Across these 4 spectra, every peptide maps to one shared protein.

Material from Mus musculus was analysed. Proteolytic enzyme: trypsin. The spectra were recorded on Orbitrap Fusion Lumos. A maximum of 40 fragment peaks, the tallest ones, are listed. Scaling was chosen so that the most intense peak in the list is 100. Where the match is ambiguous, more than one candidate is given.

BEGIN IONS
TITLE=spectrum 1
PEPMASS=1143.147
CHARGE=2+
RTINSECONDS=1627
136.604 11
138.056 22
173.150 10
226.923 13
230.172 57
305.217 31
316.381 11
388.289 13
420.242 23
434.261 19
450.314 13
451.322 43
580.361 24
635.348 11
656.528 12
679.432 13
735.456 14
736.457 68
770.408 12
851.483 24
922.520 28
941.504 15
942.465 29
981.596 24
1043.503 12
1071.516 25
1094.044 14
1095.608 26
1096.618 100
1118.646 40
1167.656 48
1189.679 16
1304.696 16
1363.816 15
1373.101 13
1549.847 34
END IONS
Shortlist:
- [+304.2071]-EK[+304.2071]DDAPVADGVEK[+304.2071]: 0.99
Peak assignments:
m/z 305.217: cleaved tag
m/z 434.261: b1
m/z 451.322: y1
m/z 580.361: y2
m/z 679.432: y3
m/z 736.457: y4
m/z 851.483: y5
m/z 922.520: y6
m/z 981.596: b3
m/z 1096.618: b4
m/z 1118.646: y8
m/z 1167.656: b5
m/z 1189.679: y9
m/z 1304.696: y10
m/z 1549.847: b9

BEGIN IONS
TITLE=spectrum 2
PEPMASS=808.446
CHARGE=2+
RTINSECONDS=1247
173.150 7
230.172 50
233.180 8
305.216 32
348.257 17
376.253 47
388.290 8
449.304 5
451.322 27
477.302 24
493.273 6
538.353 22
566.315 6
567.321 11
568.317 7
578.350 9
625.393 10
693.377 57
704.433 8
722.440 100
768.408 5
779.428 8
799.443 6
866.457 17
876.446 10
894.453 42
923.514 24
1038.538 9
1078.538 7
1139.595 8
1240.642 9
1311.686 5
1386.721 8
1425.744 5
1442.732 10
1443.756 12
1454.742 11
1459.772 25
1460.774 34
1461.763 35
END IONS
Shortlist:
- [+304.2071]-ATTDNSPSSK[+304.2071]: 0.99
Peak assignments:
m/z 305.216: cleaved tag
m/z 348.257: a1
m/z 376.253: b1
m/z 449.304: a2
m/z 451.322: y1
m/z 477.302: b2
m/z 538.353: y2
m/z 578.350: b3
m/z 625.393: y3
m/z 693.377: b4
m/z 704.433: y4-H2O
m/z 722.440: y4
m/z 799.443: precursor-H2O^2
m/z 866.457: a6
m/z 876.446: b6-H2O
m/z 894.453: b6
m/z 923.514: y6
m/z 1038.538: y7
m/z 1078.538: b8
m/z 1139.595: y8
m/z 1240.642: y9

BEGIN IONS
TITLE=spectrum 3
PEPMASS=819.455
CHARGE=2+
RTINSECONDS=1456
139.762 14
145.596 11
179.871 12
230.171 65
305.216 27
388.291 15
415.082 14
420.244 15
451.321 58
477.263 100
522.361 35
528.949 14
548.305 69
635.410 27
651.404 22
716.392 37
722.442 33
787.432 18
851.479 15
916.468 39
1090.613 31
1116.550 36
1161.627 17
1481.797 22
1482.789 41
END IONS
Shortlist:
- [+304.2071]-GDAPAAEAEAK[+304.2071]: 0.99
Peak assignments:
m/z 305.216: cleaved tag
m/z 451.321: y1
m/z 477.263: b2
m/z 522.361: y2
m/z 548.305: b3
m/z 651.404: y3
m/z 716.392: b5
m/z 722.442: y4
m/z 787.432: b6
m/z 851.479: y5
m/z 916.468: b7
m/z 1090.613: y8
m/z 1116.550: b9
m/z 1161.627: y9

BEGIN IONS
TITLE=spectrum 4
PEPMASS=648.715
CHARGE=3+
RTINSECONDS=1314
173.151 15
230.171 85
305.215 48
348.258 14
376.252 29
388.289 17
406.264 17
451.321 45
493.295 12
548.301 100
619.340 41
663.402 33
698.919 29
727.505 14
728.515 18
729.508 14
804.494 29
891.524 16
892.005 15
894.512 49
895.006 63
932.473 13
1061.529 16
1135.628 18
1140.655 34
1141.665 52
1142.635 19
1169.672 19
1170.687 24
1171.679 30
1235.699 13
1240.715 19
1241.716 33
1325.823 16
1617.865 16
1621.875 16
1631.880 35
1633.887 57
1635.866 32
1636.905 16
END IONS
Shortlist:
- [+304.2071]-AGDAPSEEK[+304.2071]K[+304.2071]: 0.99
Peak assignments:
m/z 305.215: cleaved tag
m/z 348.258: a1
m/z 376.252: b1
m/z 451.321: y1
m/z 548.301: b3
m/z 619.340: b4
m/z 663.402: y6^2
m/z 698.919: y7^2
m/z 932.473: b7

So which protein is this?
Neuromodulin (Gap43, P06837).

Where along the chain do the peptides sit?
GDAPAAEAEAK (57-67), EKDDAPVADGVEK (68-80), AGDAPSEEKK (105-114), ATTDNSPSSK (137-146).

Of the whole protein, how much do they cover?
Coverage by residue: 44 of 227 (19%).